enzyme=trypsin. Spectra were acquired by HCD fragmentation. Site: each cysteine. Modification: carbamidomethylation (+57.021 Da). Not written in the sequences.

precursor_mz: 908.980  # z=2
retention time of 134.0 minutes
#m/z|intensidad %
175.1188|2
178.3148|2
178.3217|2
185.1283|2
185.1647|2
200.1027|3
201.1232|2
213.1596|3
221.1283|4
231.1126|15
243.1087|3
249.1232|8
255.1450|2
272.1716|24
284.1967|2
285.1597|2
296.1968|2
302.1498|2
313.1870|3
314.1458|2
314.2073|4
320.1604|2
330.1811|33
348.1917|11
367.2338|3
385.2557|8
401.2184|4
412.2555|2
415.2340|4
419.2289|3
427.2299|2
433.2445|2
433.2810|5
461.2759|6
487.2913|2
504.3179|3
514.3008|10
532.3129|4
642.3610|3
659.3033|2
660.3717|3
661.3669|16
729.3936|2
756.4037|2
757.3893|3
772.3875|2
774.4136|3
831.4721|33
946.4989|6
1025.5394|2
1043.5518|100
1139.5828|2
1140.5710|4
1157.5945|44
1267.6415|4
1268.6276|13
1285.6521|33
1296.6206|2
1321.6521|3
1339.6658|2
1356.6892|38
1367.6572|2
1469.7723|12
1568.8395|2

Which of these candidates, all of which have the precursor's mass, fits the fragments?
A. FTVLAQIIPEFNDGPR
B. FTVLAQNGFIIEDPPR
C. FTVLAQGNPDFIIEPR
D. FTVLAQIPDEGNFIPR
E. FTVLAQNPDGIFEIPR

Option E. Count of matched b and y ions: 12 for A, 14 for B, 14 for C, 13 for D and 19 for E.

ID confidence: very high
Ions assigned:
175.1188  y1+
185.1283  int. LA
185.1647  int. VL-CO
200.1027  int. AQ
201.1232  int. TV
213.1596  int. VL
221.1283  a2+
231.1126  b2-H2O+
243.1087  int. QN
249.1232  b2+
255.1450  y2-NH3+
272.1716  y2+
284.1967  int. VLA
296.1968  int. TVL-H2O
313.1870  int. LAQ
314.1458  int. AQN
314.2073  int. TVL
330.1811  b3-H2O+
348.1917  b3+
385.2557  y3+
412.2555  int. VLAQ
427.2299  int. LAQN
433.2810  a4+
461.2759  b4+
504.3179  a5+
514.3008  y4+
532.3129  b5+
642.3610  b6-H2O+
659.3033  int. PDGIFE
660.3717  b6+
661.3669  y5+
756.4037  b7-H2O+
757.3893  b7-NH3+
774.4136  b7+
831.4721  y7+
946.4989  y8+
1025.5394  y9-H2O+
1043.5518  y9+
1139.5828  b11-NH3+
1140.5710  y10-NH3+
1157.5945  y10+
1267.6415  y11-H2O+
1268.6276  y11-NH3+
1285.6521  y11+
1339.6658  y12-NH3+
1356.6892  y12+
1469.7723  y13+
1568.8395  y14+